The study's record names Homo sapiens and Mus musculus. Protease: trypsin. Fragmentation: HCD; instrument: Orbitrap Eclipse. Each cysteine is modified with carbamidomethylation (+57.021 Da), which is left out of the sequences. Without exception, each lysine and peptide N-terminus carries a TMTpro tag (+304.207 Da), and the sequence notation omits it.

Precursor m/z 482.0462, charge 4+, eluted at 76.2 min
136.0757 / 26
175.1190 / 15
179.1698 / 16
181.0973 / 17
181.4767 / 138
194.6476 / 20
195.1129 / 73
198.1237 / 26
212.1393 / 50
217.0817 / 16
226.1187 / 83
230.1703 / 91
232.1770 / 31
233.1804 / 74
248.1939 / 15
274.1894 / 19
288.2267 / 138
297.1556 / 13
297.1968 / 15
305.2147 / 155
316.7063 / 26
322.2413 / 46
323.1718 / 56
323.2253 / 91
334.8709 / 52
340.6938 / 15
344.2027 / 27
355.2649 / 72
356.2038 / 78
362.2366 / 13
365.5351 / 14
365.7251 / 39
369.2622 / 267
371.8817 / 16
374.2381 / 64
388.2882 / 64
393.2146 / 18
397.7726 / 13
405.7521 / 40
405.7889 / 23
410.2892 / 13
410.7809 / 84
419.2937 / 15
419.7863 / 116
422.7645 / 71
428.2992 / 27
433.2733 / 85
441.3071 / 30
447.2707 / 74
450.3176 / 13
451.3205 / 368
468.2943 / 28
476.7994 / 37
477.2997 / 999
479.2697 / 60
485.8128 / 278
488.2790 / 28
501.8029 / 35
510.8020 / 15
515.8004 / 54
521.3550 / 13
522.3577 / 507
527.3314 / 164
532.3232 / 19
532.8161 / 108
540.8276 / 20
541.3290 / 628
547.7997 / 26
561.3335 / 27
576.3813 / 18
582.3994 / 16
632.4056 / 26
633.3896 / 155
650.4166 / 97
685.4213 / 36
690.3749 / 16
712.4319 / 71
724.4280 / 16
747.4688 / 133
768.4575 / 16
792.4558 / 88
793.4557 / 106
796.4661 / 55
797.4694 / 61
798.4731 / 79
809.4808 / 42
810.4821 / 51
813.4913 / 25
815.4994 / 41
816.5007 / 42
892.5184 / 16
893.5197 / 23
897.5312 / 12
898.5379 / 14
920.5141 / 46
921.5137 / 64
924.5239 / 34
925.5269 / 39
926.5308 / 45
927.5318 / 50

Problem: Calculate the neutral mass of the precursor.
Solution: Take the m/z, subtract 1.00728, multiply what remains by 4, and you get 1924.156 Da.

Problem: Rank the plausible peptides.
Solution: KTDQPPQAK
Probability correct: 0.99

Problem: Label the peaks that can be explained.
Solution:
195.1129 → int PP
198.1237 → int QP-CO
217.0817 → int TD
226.1187 → int QP
297.1556 → int PQA
305.2147 → whole tag
323.1718 → int QPP
365.7251 → y4-NH3++
369.2622 → b1++
374.2381 → y4++
410.7809 → b2-H2O++
419.7863 → b2++
422.7645 → y5++
451.3205 → y1
468.2943 → b3-H2O++
477.2997 → b3++
522.3577 → y2
532.3232 → b4-H2O++
532.8161 → b4-NH3++
541.3290 → b4++
632.4056 → y3-H2O
633.3896 → y3-NH3
650.4166 → y3
747.4688 → y4

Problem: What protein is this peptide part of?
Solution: Heat shock 70 kDa protein 4 (Hspa4, Q61316, Mus musculus), residues 562 to 570.

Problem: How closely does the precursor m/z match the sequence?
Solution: That is an error of -0.3 ppm, since the calculated m/z is 482.0464.

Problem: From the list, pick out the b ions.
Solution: b1, b2, b3 and b4.